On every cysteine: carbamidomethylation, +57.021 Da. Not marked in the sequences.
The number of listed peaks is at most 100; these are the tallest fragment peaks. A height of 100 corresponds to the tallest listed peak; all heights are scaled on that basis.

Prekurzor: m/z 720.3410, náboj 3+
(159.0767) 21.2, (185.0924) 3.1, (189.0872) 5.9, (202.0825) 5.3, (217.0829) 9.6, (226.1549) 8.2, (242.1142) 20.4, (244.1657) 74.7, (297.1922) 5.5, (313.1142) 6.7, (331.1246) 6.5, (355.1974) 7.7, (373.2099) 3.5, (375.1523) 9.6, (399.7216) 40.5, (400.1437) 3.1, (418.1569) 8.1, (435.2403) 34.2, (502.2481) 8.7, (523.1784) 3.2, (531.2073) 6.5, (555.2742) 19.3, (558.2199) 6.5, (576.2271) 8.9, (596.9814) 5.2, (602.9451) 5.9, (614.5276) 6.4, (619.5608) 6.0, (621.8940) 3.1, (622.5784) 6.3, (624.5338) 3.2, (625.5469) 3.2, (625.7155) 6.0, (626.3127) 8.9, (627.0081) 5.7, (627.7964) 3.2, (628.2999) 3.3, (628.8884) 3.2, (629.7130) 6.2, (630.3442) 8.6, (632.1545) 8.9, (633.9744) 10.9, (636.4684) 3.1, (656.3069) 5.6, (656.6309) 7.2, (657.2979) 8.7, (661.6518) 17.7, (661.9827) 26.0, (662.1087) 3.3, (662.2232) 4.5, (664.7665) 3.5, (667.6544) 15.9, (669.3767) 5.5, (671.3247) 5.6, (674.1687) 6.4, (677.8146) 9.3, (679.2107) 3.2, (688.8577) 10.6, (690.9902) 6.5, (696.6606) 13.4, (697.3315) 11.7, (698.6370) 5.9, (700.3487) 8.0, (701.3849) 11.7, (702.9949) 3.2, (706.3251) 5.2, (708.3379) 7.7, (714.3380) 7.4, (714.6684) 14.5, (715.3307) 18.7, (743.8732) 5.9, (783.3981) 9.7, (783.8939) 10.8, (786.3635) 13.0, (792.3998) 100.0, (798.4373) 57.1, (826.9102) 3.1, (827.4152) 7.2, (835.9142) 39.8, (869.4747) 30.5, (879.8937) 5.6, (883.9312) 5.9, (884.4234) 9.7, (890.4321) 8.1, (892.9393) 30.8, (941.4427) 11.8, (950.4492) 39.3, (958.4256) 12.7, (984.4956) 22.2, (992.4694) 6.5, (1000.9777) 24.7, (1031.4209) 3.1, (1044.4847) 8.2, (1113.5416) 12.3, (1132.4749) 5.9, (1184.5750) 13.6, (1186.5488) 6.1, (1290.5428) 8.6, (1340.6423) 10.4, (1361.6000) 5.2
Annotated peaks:
ion	m/z
y2 +PK	244.1657
y3 +E	373.2099
y4 +E	502.2481
y5 +K	630.3442
y6 +A	701.3849
y7 +P	798.4373
y7++	399.7216
y8 +A	869.4747
y8++	435.2403
y9 +D	984.4956
y10 +E	1113.5416
y11 +A	1184.5750
y13++ +SK	700.3487
y14++ +S	743.8732
y15++ +P	792.3998
y16++ +S	835.9142
y17++ +N	892.9393
y18++ +D	950.4492
y19++ +T	1000.9777
y19+++	667.6544
y20++ +S	1044.4847
y20+++	696.6606
b2 +AS	159.0767
b4 +TD	375.1523
b6 +NS	576.2271
b13	1290.5428
b14 +A	1361.6000
b19++	958.4256
y2-H2O	226.1549
y3-H2O	355.1974
y15-H2O++	783.3981
y15-NH3++	783.8939
y16-H2O++	826.9102
y17-H2O++	883.9312
y17-NH3++	884.4234
y18-H2O++	941.4427
y19-NH3++	992.4694
b3-H2O	242.1142
b6-H2O	558.2199
precursor-H2O+++	714.3380
precursor-NH3+++	714.6684
int SP	185.0924
int ST	189.0872
int NS	202.0825
int TD	217.0829
int PAK	297.1922
int TDN-H2O	313.1142
int TDN	331.1246
int STDN	418.1569
int PAKEE	555.2742
ID: ASTDNSPSSKAEDAPAKEEPK
How sure: near certain, 99%
Modified residues: none
Elemental formula: C88H143N25O38
Calculated mass: 2158.0026 Da
Mass error: -0.7 ppm
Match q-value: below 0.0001
Stretches of unproven order: S9-K10, P20-K21

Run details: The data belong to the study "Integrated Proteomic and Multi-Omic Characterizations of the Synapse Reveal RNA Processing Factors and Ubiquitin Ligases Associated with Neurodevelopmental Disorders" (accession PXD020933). Species in the dataset: Homo sapiens and Mus musculus. PSD fractionation (sucrose/Triton/deoxycholate) or antibody immunoprecipitation from cortex lysate; SDS-PAGE, gel slices trypsin-digested, peptides extracted, stage-tip desalting; nanoLC (EASY-nLC1200) on Q Exactive Plus Orbitrap. The sample: strain: hiPSC-derived induced neurons; material: induced neurons; time: 3 weeks; extract: postsynaptic density fraction. Protease for the digest: trypsin. Fragmented by HCD.